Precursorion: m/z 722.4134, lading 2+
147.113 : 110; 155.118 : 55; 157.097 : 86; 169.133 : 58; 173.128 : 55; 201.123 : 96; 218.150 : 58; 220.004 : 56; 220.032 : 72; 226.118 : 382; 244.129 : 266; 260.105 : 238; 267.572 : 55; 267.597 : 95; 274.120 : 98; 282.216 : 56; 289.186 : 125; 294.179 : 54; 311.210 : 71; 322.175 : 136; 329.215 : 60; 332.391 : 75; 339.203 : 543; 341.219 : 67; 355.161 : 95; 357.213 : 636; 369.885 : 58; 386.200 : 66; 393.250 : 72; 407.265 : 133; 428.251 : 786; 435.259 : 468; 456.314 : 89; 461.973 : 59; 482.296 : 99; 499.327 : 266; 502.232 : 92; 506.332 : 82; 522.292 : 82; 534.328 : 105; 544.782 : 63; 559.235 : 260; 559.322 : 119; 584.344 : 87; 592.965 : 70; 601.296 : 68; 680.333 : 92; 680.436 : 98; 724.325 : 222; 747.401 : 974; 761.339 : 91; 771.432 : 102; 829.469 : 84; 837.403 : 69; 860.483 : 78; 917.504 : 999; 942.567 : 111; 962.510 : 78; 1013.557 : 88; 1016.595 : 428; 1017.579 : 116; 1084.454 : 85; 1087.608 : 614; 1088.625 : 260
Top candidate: [Carbamyl]-ISIAVGLPQEFVK
Estimated confidence: very high
Chemical formula: C67H110N16O19
Share of listed intensity explained: 55%
Bond coverage: 10 of 12
Protein's organism: Homo sapiens
Order not shown by the fragments: P8-Q9, F11-V12
Interpreted peaks: 147.113 = y1; 157.097 = b1; 173.128 = internal-SI-CO; 201.123 = internal-SI; 226.118 = b2-H2O; 244.129 = b2; 329.215 = a3; 339.203 = b3-H2O; 341.219 = internal-IAVG; 355.161 = internal-PQE; 357.213 = b3; 393.250 = y3; 428.251 = b4; 502.232 = internal-PQEF; 522.292 = y4; 584.344 = b6; 601.296 = internal-PQEFV; 747.401 = y6; 860.483 = y7; 917.504 = y8; 1087.608 = y10

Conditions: The analysed material came from Homo sapiens. Sample conditions: strain: NB4; material: cells; medium: RPMI-1640; method: label-free nanoLC-MS/MS, Q Exactive, Top10 HCD. Cleaved with trypsin. MS/MS fragmentation: HCD.